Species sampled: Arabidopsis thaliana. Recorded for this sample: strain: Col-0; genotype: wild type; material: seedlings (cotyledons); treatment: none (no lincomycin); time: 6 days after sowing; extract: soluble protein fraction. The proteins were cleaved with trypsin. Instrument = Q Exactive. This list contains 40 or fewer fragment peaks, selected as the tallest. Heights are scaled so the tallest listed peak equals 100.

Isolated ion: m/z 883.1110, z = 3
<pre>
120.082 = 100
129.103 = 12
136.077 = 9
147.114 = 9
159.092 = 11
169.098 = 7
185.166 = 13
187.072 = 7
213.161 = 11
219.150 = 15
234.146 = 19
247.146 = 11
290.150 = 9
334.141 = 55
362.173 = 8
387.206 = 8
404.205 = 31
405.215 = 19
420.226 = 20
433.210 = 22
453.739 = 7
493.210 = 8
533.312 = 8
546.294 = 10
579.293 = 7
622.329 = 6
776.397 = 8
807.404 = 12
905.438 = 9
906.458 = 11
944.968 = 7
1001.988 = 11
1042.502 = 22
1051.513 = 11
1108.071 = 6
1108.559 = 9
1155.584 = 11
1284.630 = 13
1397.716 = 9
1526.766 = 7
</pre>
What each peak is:
- 147.114: y1
- 234.146: y2
- 420.226: y3
- 533.312: y4
- 776.397: y6
- 905.438: y7
- 1042.502: y8
- 1155.584: y9
- 1284.630: y10
- 1397.716: y11
- 1526.766: y12
- 944.968: y15²⁺
- 1001.988: y16²⁺
- 1051.513: y17²⁺
- 1108.071: y18²⁺
- 187.072: b2
- 334.141: b3
- 433.210: b4
- 546.294: b5
- 129.103: y1-H2O
- 405.215: a4
- 185.166: internal VL-CO
- 213.161: internal VL
- 219.150: internal FV-CO
- 247.146: internal FV
- 362.173: internal DFV
- 387.206: internal LWS
- 120.082: imm F
- 159.092: imm W
Best match: ADFVLVNSFQELELHENELWSK
Reliability: 99%
Chemical formula: C121H179N29O38; Backbone bonds with an ion: 17 of 21; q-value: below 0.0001; Residues whose order the peaks leave open: A1-D2, S8-Q10, N17-E18